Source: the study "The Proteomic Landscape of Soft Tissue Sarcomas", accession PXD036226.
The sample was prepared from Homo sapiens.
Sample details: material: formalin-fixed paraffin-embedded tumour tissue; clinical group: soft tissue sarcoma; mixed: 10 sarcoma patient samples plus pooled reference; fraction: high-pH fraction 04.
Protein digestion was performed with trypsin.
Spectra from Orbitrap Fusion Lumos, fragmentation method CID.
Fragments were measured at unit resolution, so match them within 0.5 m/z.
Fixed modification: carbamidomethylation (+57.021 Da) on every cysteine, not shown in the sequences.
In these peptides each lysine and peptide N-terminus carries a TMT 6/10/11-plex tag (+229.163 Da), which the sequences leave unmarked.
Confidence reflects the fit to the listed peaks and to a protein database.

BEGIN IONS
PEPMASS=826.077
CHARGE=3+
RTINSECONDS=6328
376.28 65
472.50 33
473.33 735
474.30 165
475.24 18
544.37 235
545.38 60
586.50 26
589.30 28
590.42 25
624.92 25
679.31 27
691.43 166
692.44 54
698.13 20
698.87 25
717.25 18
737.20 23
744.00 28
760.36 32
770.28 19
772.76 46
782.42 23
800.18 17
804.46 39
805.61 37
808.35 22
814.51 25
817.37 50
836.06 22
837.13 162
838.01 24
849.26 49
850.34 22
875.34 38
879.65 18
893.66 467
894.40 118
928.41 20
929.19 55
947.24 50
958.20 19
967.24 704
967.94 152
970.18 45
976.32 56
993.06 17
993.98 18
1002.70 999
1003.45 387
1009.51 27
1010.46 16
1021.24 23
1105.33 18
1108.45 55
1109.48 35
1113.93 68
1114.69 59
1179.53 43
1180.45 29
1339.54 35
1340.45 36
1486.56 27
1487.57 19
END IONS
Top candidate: DEDPYCVACFGELFAPK
Assignment confidence: confident, 99%
Lower-ranked matches: n/a
Formula: C106[13C]8H168N22[15N]2O33S2; Explained intensity: 69%; Cleavages seen: 12 of 16; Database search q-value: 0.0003
Peak assignments:
1002.70 → b15^2
473.33 → y2
967.24 → b14^2
893.66 → b13^2
544.37 → y3
691.43 → y4
837.13 → b12^2
376.28 → y1
545.38 → y3 iso1
1108.45 → b7
692.44 → y4 iso1
849.26 → b5
1179.53 → b8
804.46 → y5
1340.45 → b9 iso1
1339.54 → b9
1109.48 → b7 iso1
1180.45 → b8 iso1
589.30 → b3
744.00 → b10^2
1009.51 → b6
1486.56 → b10
814.51 → y12^2
850.34 → b5 iso1
1487.57 → b10 iso1
1010.46 → b6 iso1